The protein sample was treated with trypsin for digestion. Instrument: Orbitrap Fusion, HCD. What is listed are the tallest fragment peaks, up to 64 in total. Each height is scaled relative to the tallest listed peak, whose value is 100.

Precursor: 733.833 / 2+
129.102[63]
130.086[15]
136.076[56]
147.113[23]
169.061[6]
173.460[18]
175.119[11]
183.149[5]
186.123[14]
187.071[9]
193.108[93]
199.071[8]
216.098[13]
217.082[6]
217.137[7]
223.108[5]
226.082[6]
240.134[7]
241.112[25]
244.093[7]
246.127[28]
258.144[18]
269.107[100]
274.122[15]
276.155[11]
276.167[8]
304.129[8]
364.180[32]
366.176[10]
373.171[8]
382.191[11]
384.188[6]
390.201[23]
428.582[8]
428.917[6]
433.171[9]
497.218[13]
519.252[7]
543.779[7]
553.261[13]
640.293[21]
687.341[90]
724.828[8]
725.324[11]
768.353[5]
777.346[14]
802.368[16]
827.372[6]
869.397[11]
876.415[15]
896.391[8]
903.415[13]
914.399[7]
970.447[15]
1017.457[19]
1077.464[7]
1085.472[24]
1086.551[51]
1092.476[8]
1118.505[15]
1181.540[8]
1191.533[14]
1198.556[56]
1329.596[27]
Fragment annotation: {"147.113": "y1 +K", "276.155": "y2 +E", "390.201": "y3 +N", "553.261": "y4 +Y", "640.293": "y5 +S", "768.353": "y6 +Q", "869.397": "y7 +T", "970.447": "y8 +T", "1085.472": "y9 +D", "1198.556": "y10 +L", "1329.596": "y11 +M", "269.107": "b2 +HM", "382.191": "b3 +L", "497.218": "b4 +D", "827.372": "b7 +TTQ", "914.399": "b8 +S", "1077.464": "b9 +Y", "129.102": "y1-H2O", "130.086": "y1-NH3", "258.144": "y2-H2O", "373.171": "y3-NH3", "1181.540": "y10-NH3", "364.180": "b3-H2O", "896.391": "b8-H2O", "241.112": "a2", "724.828": "parent-H2O 2+", "725.324": "parent-NH3 2+", "199.071": "DT-H2O internal", "216.098": "QS internal", "217.082": "DT internal", "226.082": "NE-H2O internal", "244.093": "NE internal", "136.076": "imm(Y)"}
Candidate: HMLDTTQSYNEK - 99%
Modifications: none | Monoisotopic mass: 1465.6507 Da | Matched intensity: 55% | Stretches of unproven order: none